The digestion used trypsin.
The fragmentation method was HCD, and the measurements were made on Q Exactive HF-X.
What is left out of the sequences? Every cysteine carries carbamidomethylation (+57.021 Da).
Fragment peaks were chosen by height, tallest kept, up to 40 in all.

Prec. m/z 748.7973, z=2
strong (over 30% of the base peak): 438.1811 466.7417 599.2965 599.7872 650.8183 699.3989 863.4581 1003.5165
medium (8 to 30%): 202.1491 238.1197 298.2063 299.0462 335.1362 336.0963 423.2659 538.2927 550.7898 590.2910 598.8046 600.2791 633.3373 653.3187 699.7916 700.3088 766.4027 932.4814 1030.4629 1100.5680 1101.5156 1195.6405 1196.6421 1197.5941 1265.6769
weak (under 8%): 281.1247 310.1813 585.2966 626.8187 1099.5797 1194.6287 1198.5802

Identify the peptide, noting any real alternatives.
MS(+79.97)PAS(+79.97)PIDDIER(+6.02)
Chance of being right: 0.99

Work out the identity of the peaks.
299.0462 -> b2, 310.1813 -> y2, 336.0963 -> internal S(+79.97)PA, 423.2659 -> y3, 466.7417 -> y8-H3PO4++, 538.2927 -> y4, 550.7898 -> y10-H3PO4++, 653.3187 -> y5, 766.4027 -> y6, 863.4581 -> y7, 932.4814 -> y8-H3PO4, 1003.5165 -> y9-H3PO4, 1030.4629 -> y8, 1100.5680 -> y10-H3PO4

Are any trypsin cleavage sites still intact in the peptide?
Zero missed sites.

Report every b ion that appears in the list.
b2.